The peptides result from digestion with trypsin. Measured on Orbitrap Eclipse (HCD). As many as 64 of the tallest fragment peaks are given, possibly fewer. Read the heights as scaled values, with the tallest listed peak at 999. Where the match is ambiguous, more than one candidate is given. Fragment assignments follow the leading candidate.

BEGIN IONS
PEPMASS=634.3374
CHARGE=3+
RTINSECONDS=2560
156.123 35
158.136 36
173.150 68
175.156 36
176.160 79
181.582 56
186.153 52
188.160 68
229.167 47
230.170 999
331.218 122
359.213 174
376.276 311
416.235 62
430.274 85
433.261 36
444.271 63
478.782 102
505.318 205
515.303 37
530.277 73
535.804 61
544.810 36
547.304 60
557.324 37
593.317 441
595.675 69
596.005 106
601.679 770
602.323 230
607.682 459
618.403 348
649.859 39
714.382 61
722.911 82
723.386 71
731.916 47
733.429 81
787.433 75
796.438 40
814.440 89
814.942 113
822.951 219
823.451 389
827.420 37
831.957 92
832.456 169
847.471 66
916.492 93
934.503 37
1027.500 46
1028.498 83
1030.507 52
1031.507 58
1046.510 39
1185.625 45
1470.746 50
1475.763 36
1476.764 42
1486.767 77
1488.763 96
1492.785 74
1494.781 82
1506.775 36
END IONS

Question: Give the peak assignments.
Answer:
y1+ +K[+229.1629] 376.276
y2+ +E 505.318
y3+ +I 618.403
y4+ +D 733.429
y5+ +N 847.471
b1+ +[+229.1629]-E 359.213
b2+ +G 416.235
b3+ +N 530.277
b4++ +K[+229.1629] 444.271
y6-H3PO4+ 916.492
y9-H3PO4++ 722.911
b5-H3PO4++ 478.782
b6-H3PO4++ 535.804
b7-H3PO4+ 1185.625
b7-H3PO4++ 593.317
b8-H3PO4++ 649.859
b9-H3PO4++ 714.382
a1+ 331.218
p-H3PO4+++ 601.679
intact tag 230.170

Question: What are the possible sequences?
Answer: [+229.1629]-EGNK[+229.1629]S[+79.9663]NDIEK[+229.1629]
Estimated confidence: 0.99